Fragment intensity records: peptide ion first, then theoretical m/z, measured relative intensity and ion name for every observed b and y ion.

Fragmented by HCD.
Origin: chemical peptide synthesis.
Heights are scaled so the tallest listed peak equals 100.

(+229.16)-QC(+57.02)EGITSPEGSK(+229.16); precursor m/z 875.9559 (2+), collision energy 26
{358.229, 56} b1
{376.276, 29} y1
{463.308, 13} y2
{518.259, 20} b2
{520.329, 76} y3
{647.302, 60} b3
{649.372, 3} y4
{697.345, 4} y11 2+
{704.323, 18} b4
{746.425, 100} y5
{817.408, 69} b5
{833.457, 59} y6
{918.455, 49} b6
{934.504, 80} y7
{1005.487, 68} b7
{1047.588, 12} y8
{1104.610, 52} y9
{1231.583, 49} b9
{1233.652, 14} y10
{1375.636, 11} b11
{1393.683, 45} y11

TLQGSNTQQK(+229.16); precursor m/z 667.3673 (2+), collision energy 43
{215.139, 27} b2
{376.276, 100} y1
{504.334, 90} y2
{632.393, 41} y3
{733.441, 33} y4
{847.484, 14} y5
{934.516, 8} y6
{991.537, 27} y7

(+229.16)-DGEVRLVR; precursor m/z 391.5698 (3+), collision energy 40
{175.119, 100} y1
{272.190, 3} y4 2+
{274.187, 17} y2
{321.724, 37} y5 2+
{345.197, 21} b1
{387.271, 32} y3
{393.719, 20} b5 2+
{402.219, 36} b2
{414.756, 22} y7 2+
{450.261, 3} b6 2+
{531.261, 45} b3
{630.330, 6} b4

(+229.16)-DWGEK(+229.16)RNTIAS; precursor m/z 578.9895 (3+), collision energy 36
{106.050, 11} y1
{177.087, 19} y2
{290.171, 1} y3
{345.197, 100} b1
{509.814, 92} y7 2+
{531.276, 11} b2
{537.803, 39} b5 2+
{574.335, 5} y8 2+
{588.298, 16} b3
{602.846, 9} y9 2+
{615.853, 4} b6 2+
{661.363, 4} y6
{695.886, 90} y10 2+
{717.341, 27} b4
{723.399, 10} b8 2+
{779.941, 8} b9 2+
{815.459, 4} b10 2+

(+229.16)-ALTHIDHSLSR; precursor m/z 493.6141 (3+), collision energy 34
{175.119, 32} y1
{262.151, 5} y2
{300.167, 24} y5 2+
{301.207, 18} b1
{326.703, 65} b4 2+
{357.680, 16} y6 2+
{375.235, 11} y3
{383.245, 10} b5 2+
{414.222, 14} y7 2+
{414.291, 25} b2
{440.758, 58} b6 2+
{462.267, 49} y4
{509.288, 13} b7 2+
{515.339, 100} b3
{552.804, 6} b8 2+
{599.326, 86} y5
{652.398, 61} b4
{714.353, 80} y6
{765.482, 6} b5
{827.437, 33} y7
{880.509, 16} b6

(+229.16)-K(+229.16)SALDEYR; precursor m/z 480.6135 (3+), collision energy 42
{175.119, 54} y1
{294.218, 7} b1 2+
{337.734, 10} b2 2+
{338.182, 73} y2
{373.252, 22} b3 2+
{429.794, 14} b4 2+
{467.225, 36} y3
{487.308, 100} b5 2+
{551.829, 19} b6 2+
{582.252, 4} y4
{633.361, 3} b7 2+
{674.460, 2} b2
{695.336, 4} y5
{745.497, 2} b3
{766.373, 4} y6
{853.405, 11} y7
{973.608, 3} b5

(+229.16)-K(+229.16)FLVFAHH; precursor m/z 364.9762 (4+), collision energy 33
{156.077, 29} y1
{256.124, 3} y4 2+
{293.136, 7} y2
{294.218, 30} b1 2+
{364.173, 10} y3
{367.752, 100} b2 2+
{424.294, 86} b3 2+
{473.828, 13} b4 2+
{511.241, 11} y4
{610.310, 1} y5

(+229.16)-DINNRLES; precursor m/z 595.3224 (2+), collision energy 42
{106.050, 7} y1
{345.197, 100} b1
{421.738, 41} b5 2+
{458.281, 61} b2
{478.280, 6} b6 2+
{504.278, 8} y4
{542.801, 18} b7 2+
{572.324, 62} b3
{618.321, 7} y5
{686.367, 42} b4
{732.363, 14} y6
{845.448, 65} y7